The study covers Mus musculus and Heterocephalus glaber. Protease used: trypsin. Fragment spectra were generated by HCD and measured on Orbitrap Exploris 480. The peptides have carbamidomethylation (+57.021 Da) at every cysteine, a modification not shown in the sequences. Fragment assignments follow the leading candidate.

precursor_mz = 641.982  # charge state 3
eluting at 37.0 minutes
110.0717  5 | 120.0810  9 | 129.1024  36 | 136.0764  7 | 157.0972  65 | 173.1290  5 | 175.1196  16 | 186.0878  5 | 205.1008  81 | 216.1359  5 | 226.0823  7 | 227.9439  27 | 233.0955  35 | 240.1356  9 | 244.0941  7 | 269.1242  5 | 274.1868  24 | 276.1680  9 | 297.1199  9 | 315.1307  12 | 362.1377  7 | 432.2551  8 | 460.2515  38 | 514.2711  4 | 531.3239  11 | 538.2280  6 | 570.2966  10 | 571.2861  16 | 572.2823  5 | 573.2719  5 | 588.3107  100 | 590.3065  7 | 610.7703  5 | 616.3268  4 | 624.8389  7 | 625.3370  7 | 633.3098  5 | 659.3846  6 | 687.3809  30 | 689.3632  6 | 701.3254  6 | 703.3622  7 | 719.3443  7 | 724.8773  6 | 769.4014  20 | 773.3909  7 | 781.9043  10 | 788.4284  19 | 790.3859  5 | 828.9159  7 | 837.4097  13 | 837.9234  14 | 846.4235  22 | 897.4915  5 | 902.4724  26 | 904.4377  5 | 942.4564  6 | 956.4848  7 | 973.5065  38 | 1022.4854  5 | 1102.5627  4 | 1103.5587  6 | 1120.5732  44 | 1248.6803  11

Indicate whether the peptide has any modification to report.
No modification to report.

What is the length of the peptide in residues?
The peptide has 17 residues.

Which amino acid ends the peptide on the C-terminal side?
Residue: arginine (R).

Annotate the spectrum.
y1: 175.1196
y2: 274.1868
y4: 460.2515
y5: 588.3107
y6: 687.3809
y7: 788.4284
y8: 902.4724
y9: 973.5065
y10: 1120.5732
y11: 1248.6803
y11++: 624.8389
y12++: 689.3632
y13++: 724.8773
y14++: 781.9043
y15++: 846.4235
b2: 233.0955
b3: 362.1377
y5-H2O: 570.2966
y5-NH3: 571.2861
y9-NH3: 956.4848
y10-H2O: 1102.5627
y10-NH3: 1103.5587
y11-NH3++: 616.3268
y14-NH3++: 773.3909
y15-H2O++: 837.4097
b11-NH3++: 610.7703
a2: 205.1008
int(NA): 186.0878
int(EN-H2O): 226.0823
int(EN): 244.0941
int(ENA-H2O): 297.1199
int(ENA): 315.1307
immonium F: 120.0810
y11++ isotope: 625.3370

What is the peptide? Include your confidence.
{"TMENAEKFANTVQGEVR": "99%"}